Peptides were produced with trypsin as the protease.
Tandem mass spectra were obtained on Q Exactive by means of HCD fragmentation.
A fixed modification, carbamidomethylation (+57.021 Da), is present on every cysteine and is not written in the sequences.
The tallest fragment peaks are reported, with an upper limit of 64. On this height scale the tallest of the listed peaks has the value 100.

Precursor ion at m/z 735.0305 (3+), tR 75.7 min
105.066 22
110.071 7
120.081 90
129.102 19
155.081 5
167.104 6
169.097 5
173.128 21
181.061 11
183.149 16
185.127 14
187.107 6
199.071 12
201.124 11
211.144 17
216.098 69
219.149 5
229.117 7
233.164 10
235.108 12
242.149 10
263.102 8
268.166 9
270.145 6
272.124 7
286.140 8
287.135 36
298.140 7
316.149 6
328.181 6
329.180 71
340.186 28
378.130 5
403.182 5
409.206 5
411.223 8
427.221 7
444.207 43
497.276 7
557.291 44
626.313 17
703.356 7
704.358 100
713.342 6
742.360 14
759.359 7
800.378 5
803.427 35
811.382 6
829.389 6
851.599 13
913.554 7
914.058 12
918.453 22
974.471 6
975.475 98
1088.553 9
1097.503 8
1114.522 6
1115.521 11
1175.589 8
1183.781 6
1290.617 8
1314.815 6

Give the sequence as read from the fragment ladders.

From precursor m/z 735.0305 and charge 3+, the neutral mass comes to 2202.070 Da.

y ladder (C-terminus first), start = water + proton (19.018):
y1 185.127: +166.109 = R(+10.01)
y2 242.149: +57.022 = G
y3 329.180: +87.031 = S
y4 444.207: +115.027 = D
y5 557.291: +113.084 = L/I
y6 704.358: +147.067 = F
y7 803.427: +99.069 = V
y8 918.453: +115.026 = D
y9 975.475: +57.022 = G
y10 1088.553: +113.078 = L/I
y11 1175.589: +87.036 = S
y12 1290.617: +115.028 = D
From the last y ion up to MH+: 912.46 = residues not identified by this step

b series, N-terminal residue first, counted from a proton (1.007):
b2 216.098: +215.091 = possibly N + T, or Q + S
b3 287.135: +71.037 = A
b5 497.276: +210.141 = possibly L/I + P
b6 626.313: +129.037 = E
b7 713.342: +87.029 = S
b8 800.378: +87.036 = S
b 1115.521: +315.143 = residues not identified by this step

Between the cleavages of b 800.378 and y 1290.617, by the precursor mass: 113.09 = L/I

So far the sequence reads {215.091}A{210.141}ESSLDSLGDVFLDSGR(+10.01), with masses in place of the unread parts. Read L as L or I.

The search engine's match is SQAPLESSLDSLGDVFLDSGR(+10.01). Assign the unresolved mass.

Gap 215.091 -> SQ (215.091)
Gap 210.141 -> PL (210.137)
The peptide's calculated mass is 2202.068 Da.

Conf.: 99%
Peak annotations:
imm(F): 120.081
int AP: 169.097
int SL-CO: 173.128
int PL-CO: 183.149
y1: 185.127
b2-NH3: 199.071
int SL: 201.124
int PL: 211.144
b2: 216.098
int LD: 229.117
y2: 242.149
y5-H2O++: 270.145
int GDV: 272.124
int LGD: 286.140
b3: 287.135
int SLD-H2O: 298.140
int SLD: 316.149
y3: 329.180
int PLE: 340.186
int SSLD: 403.182
int APLE: 411.223
int PLES: 427.221
y4: 444.207
b5: 497.276
y5: 557.291
b6: 626.313
y6: 704.358
b7: 713.342
b8: 800.378
y7: 803.427
y8: 918.453
y9: 975.475
y10: 1088.553
b11-H2O: 1097.503
b11: 1115.521
y11: 1175.589
y12: 1290.617